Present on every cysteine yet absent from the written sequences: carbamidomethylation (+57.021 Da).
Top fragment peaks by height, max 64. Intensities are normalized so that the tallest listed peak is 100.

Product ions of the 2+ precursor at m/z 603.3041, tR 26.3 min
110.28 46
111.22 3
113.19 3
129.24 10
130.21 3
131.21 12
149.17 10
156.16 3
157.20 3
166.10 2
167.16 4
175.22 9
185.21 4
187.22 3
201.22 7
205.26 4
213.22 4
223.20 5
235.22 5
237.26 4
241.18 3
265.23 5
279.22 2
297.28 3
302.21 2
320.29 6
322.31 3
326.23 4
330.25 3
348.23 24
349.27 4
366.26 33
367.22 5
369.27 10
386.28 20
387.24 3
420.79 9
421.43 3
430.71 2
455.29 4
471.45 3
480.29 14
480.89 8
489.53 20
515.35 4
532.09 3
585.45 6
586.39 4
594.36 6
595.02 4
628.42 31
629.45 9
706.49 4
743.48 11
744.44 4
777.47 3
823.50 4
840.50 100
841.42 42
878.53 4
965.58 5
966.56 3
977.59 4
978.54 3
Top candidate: EVHPDLEPNR
Chance of being right: 99%
Mods: none
Formula: C51H80N16O18
Calculated mass: 1204.5836 Da
Intensity explained: 71%
Bonds covered: 7 of 9
Organism: Trypanosoma brucei
Observed mass: 1204.594 Da
Residues the ladder does not order: E1-V2, P8-N9
Ion assignments:
110.28 46 imm(H)
111.22 3 unknown
113.19 3 unknown
129.24 10 unknown
130.21 3 unknown
131.21 12 unknown
149.17 10 unknown
156.16 3 unknown
157.20 3 y1-H2O
166.10 2 unknown
167.16 4 unknown
175.22 9 y1
185.21 4 unknown
187.22 3 unknown
201.22 7 a2
205.26 4 unknown
213.22 4 unknown
223.20 5 unknown
235.22 5 unknown
237.26 4 unknown
241.18 3 unknown
265.23 5 unknown
279.22 2 unknown
297.28 3 unknown
302.21 2 unknown
320.29 6 unknown
322.31 3 unknown
326.23 4 unknown
330.25 3 unknown
348.23 24 b3-H2O
349.27 4 unknown
366.26 33 b3
367.22 5 b3 iso1
369.27 10 y3-NH3
386.28 20 y3
387.24 3 y3 iso1
420.79 9 y7++
421.43 3 unknown
430.71 2 unknown
455.29 4 unknown
471.45 3 unknown
480.29 14 y8-H2O++
480.89 8 unknown
489.53 20 y8++
515.35 4 y4
532.09 3 unknown
585.45 6 unknown
586.39 4 unknown
594.36 6 precursor-H2O++
595.02 4 unknown
628.42 31 y5
629.45 9 y5 iso1
706.49 4 unknown
743.48 11 y6
744.44 4 y6 iso1
777.47 3 unknown
823.50 4 y7-NH3
840.50 100 y7
841.42 42 y7 iso1
878.53 4 unknown
965.58 5 unknown
966.56 3 unknown
977.59 4 y8
978.54 3 y8 iso1

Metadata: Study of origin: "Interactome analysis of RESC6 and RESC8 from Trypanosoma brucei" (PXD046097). Organism: Trypanosoma brucei. Protein digestion was performed with trypsin. Recorded with HCD fragmentation (instrument: Orbitrap Fusion Lumos). Fragment m/z values are accurate only to about 0.5.